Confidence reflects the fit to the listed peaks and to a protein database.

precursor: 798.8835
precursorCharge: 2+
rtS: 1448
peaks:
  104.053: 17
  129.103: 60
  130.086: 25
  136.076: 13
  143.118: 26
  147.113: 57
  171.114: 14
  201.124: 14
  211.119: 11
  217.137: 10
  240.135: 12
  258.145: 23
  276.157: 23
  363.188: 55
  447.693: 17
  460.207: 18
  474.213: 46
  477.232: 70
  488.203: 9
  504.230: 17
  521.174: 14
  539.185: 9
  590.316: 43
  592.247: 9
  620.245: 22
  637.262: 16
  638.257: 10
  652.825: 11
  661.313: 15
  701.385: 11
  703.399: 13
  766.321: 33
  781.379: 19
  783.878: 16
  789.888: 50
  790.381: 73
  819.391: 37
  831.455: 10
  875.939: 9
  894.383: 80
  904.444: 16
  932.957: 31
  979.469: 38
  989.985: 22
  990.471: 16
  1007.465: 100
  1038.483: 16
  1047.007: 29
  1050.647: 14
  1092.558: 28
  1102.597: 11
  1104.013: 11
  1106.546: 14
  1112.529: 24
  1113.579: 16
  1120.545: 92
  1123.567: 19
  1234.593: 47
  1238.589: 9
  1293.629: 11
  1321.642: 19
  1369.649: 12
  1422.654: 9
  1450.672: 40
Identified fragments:
- 147.11: y1 +K
- 276.16: y2 +E
- 363.19: y3 +S
- 477.23: y4 +N
- 590.32: y5 +I
- 703.40: y6 +I
- 831.46: y7 +Q
- 1123.57: y9 +YE
- 1238.59: y10 +D
- 1369.65: y11 +M
- 474.21: b4
- 766.32: b6 +YE
- 894.38: b7 +Q
- 447.69: b7++
- 1007.47: b8 +I
- 504.23: b8++
- 1120.55: b9 +I
- 1234.59: b10 +N
- 661.31: b11++ +S
- 1450.67: b12 +E
- 129.10: y1-H2O
- 130.09: y1-NH3
- 258.15: y2-H2O
- 460.21: y4-NH3
- 1106.55: y9-NH3
- 211.12: b2-NH3
- 620.25: b5-NH3
- 979.47: a8
- 1092.56: a9
- 789.89: parent-H2O++
- 790.38: parent-NH3++
- 539.19: int MDYE
- 104.05: M immonium
- 136.08: Y immonium
Assignment: ARMDYEQIINSEK (confidence 90%)
PTMs: none | Molecular formula: C67H109N19O24S | Calculated monoisotopic mass: 1595.7614 Da | Mass error: -5.6 ppm | Cleavages seen: 10 of 12 | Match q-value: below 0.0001 | From protein: Phosphoadenosine phosphosulfate sulfotransferase putative (MMP0941, Q6LYP7) | Location: 188-200 | Residues the ladder does not order: A1-R2, Y5-E6

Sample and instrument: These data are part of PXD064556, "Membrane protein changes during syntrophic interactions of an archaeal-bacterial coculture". The study covers Nitratidesulfovibrio vulgaris str. Hildenborough and Methanococcus maripaludis S2. The protease used was trypsin. The measurements used Orbitrap Exploris 480 as the mass spectrometer and HCD for fragmentation.